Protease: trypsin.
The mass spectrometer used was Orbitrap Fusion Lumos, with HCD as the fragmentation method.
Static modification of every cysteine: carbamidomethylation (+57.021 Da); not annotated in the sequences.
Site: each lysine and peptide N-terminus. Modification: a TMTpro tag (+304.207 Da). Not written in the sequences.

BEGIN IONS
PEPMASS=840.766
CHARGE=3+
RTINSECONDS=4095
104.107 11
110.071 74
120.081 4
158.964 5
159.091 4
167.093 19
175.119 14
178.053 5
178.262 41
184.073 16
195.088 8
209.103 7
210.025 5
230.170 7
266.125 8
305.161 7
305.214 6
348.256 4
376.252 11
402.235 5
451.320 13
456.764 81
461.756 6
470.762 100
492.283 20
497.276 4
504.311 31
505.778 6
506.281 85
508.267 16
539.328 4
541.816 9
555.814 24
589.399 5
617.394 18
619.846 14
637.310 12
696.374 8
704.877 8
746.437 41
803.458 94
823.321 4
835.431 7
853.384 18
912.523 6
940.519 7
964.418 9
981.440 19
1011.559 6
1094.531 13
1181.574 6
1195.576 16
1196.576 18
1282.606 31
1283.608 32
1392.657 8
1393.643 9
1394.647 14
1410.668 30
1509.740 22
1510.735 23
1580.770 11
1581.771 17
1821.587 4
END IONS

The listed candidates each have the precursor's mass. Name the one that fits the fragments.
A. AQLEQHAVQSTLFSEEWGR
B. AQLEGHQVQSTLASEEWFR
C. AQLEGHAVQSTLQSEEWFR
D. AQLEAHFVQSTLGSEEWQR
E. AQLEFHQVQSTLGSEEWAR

AQLEGHAVQSTLQSEEWFR, listed as C. Matching b and y ions: 8 for A, 12 for B, 22 for C, 5 for D and 5 for E.

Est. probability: 99%
Fragment assignments:
175.119: y1
508.267: y3
637.310: y4
853.384: y6
981.440: y7
1094.531: y8
1195.576: y9
1282.606: y10
1410.668: y11
1509.740: y12
1580.770: y13
376.252: b1
504.311: b2
617.394: b3
746.437: b4
803.458: b5
940.519: b6
470.762: b6++
1011.559: b7
506.281: b7++
555.814: b8++
619.846: b9++
305.161: y2-NH3
964.418: y7-NH3
1392.657: y11-H2O
1393.643: y11-NH3
461.756: b6-H2O++
497.276: b7-H2O++
704.877: b11-H2O++
348.256: a1
589.399: a3
912.523: a6
167.093: GH-CO internal
195.088: GH internal
209.103: HA internal
266.125: GHA internal
110.071: immonium H
120.081: immonium F
159.091: immonium W
305.214: tag ion
1196.576: y9 iso1
1283.608: y10 iso1
1394.647: y11-NH3 iso1
1510.735: y12 iso1
1581.771: y13 iso1